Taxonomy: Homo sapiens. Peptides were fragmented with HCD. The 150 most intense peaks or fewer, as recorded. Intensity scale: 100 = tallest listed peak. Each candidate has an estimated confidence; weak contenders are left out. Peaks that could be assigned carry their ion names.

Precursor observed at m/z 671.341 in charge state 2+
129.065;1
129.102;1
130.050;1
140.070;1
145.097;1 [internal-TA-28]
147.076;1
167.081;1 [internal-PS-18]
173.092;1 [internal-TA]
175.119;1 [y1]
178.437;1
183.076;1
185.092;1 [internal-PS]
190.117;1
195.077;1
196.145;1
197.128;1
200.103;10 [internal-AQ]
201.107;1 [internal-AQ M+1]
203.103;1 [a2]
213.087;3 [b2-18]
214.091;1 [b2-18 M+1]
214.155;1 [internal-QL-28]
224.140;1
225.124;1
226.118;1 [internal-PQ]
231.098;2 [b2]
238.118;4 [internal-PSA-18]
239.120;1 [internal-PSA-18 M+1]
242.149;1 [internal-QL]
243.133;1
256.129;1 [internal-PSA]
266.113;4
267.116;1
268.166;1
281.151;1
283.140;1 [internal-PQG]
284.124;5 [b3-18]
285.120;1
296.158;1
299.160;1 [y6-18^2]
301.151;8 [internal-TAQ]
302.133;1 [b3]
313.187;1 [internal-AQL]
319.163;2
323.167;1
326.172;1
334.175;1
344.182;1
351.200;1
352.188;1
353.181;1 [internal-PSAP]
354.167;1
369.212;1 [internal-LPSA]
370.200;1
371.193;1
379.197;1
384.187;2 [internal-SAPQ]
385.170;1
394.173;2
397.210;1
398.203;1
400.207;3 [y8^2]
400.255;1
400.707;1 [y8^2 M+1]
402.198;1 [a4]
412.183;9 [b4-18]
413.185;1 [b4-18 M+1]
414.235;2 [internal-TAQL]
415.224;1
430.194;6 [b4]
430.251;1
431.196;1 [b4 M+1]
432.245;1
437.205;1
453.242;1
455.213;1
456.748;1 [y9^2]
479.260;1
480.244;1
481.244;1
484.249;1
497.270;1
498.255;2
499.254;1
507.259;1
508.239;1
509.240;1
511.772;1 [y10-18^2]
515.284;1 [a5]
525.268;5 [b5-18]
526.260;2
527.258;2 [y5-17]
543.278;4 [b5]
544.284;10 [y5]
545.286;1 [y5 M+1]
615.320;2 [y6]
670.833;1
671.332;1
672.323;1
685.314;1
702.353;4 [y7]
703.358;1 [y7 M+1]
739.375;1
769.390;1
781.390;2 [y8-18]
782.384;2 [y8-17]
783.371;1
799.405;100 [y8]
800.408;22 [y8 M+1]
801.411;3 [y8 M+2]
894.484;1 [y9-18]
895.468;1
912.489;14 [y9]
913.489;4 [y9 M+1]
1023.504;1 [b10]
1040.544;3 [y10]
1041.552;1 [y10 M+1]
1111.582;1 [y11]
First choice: ETAQLPSAPQGSR [near certain, 99%]
PTMs: none | Bond coverage: 9 of 12 | Species: Homo sapiens